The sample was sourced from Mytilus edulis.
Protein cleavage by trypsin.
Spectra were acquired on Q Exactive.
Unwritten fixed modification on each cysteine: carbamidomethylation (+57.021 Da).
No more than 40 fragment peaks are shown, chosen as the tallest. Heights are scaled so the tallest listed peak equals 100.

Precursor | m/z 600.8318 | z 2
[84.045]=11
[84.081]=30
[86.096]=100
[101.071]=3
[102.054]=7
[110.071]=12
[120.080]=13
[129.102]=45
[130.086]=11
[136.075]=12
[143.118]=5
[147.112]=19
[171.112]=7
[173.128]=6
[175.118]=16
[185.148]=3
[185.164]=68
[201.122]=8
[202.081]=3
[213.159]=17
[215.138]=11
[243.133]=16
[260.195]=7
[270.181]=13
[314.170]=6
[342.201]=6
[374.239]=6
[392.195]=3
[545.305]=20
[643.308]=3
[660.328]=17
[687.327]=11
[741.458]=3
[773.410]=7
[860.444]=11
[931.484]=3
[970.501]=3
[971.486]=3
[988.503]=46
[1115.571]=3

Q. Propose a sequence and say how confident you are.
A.
  VIGASIDGNNIK - secure, 99%

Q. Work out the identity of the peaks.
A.
y1 147.112
y2 260.195
y3 374.239
y5 545.305
y6 660.328
y7 773.410
y8 860.444
y9 931.484
y10 988.503
b2 213.159
b3 270.181
y1-H2O 129.102
y1-NH3 130.086
y6-NH3 643.308
y10-H2O 970.501
y10-NH3 971.486
a2 185.164
int. IG-CO 143.118
int. IG 171.112
int. SI-CO 173.128
int. SI 201.122
K-NH3 immonium 84.081
L/I immonium 86.096

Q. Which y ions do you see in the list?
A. y1, y2, y3, y5, y6, y7, y8, y9 and y10.

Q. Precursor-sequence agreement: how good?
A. From the calculated m/z, 600.8328, an error of -1.6 ppm follows.

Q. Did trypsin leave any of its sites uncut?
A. Zero.

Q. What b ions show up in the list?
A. b2 and b3.